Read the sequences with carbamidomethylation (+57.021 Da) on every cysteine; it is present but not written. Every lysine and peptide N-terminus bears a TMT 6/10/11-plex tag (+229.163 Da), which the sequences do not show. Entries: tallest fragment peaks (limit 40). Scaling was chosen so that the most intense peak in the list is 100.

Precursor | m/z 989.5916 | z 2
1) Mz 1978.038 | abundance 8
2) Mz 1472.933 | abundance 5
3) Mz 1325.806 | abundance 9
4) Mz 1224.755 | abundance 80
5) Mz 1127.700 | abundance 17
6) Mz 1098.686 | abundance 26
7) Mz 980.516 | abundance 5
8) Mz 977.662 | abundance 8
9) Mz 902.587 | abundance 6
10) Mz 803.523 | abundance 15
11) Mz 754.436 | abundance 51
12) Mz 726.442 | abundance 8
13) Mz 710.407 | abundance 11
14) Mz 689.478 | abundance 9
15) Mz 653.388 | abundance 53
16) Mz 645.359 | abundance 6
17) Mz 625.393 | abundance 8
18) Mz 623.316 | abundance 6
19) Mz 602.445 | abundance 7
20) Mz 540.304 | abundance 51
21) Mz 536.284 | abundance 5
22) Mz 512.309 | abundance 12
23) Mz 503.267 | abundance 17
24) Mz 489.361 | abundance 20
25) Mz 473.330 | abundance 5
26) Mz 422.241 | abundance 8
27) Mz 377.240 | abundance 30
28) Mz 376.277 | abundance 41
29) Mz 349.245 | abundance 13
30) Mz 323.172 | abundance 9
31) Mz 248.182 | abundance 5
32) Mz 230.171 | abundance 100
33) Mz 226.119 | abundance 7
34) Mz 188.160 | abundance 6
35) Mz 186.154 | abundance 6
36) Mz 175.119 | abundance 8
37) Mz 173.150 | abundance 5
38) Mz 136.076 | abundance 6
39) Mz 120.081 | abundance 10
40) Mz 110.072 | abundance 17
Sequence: FYLTPPQVNSILK 0.99
Mods: only the fixed ones | Elemental formula: C89[13C]8H154N18[15N]2O23 | Monoisotopic mass: 1977.1705 Da | Mass error: -0.9 ppm | Intensity explained: 81% | Bonds covered: 11 of 12 | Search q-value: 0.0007 | Source protein: [Pyruvate dehydrogenase [acetyl-transferring]]-phosphatase 1, mitochondrial (PDP1, Q9P0J1) | Taxon: Homo sapiens | Residues the ladder does not order: P6-Q7
Peak labels:
1) Mz 1978.038 | abundance 8 | ann ?
2) Mz 1472.933 | abundance 5 | ann ?
3) Mz 1325.806 | abundance 9 | ann y10
4) Mz 1224.755 | abundance 80 | ann y9
5) Mz 1127.700 | abundance 17 | ann y8
6) Mz 1098.686 | abundance 26 | ann ?
7) Mz 980.516 | abundance 5 | ann ?
8) Mz 977.662 | abundance 8 | ann ?
9) Mz 902.587 | abundance 6 | ann y6
10) Mz 803.523 | abundance 15 | ann y5
11) Mz 754.436 | abundance 51 | ann b4
12) Mz 726.442 | abundance 8 | ann a4
13) Mz 710.407 | abundance 11 | ann ?
14) Mz 689.478 | abundance 9 | ann y4
15) Mz 653.388 | abundance 53 | ann b3
16) Mz 645.359 | abundance 6 | ann ?
17) Mz 625.393 | abundance 8 | ann a3
18) Mz 623.316 | abundance 6 | ann int. PPQVNS
19) Mz 602.445 | abundance 7 | ann y3
20) Mz 540.304 | abundance 51 | ann b2
21) Mz 536.284 | abundance 5 | ann int. PPQVN
22) Mz 512.309 | abundance 12 | ann a2
23) Mz 503.267 | abundance 17 | ann ?
24) Mz 489.361 | abundance 20 | ann y2
25) Mz 473.330 | abundance 5 | ann ?
26) Mz 422.241 | abundance 8 | ann int. PPQV
27) Mz 377.240 | abundance 30 | ann b1
28) Mz 376.277 | abundance 41 | ann y1
29) Mz 349.245 | abundance 13 | ann a1
30) Mz 323.172 | abundance 9 | ann int. PPQ
31) Mz 248.182 | abundance 5 | ann ?
32) Mz 230.171 | abundance 100 | ann tag ion
33) Mz 226.119 | abundance 7 | ann int. PQ
34) Mz 188.160 | abundance 6 | ann ?
35) Mz 186.154 | abundance 6 | ann ?
36) Mz 175.119 | abundance 8 | ann ?
37) Mz 173.150 | abundance 5 | ann ?
38) Mz 136.076 | abundance 6 | ann Imm-Y
39) Mz 120.081 | abundance 10 | ann Imm-F
40) Mz 110.072 | abundance 17 | ann ?

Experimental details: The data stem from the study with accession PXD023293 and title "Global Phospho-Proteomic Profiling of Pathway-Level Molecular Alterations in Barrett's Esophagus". The sample analysed here came from Homo sapiens. The sample: material: esophageal biopsy; multiplexed: Barrett's esophagus, paired adjacent normal and non-Barrett's control biopsies. Protein cleavage by trypsin. Spectra from Q Exactive HF-X. The software merged each recognised isotope cluster into one peak at charge 1.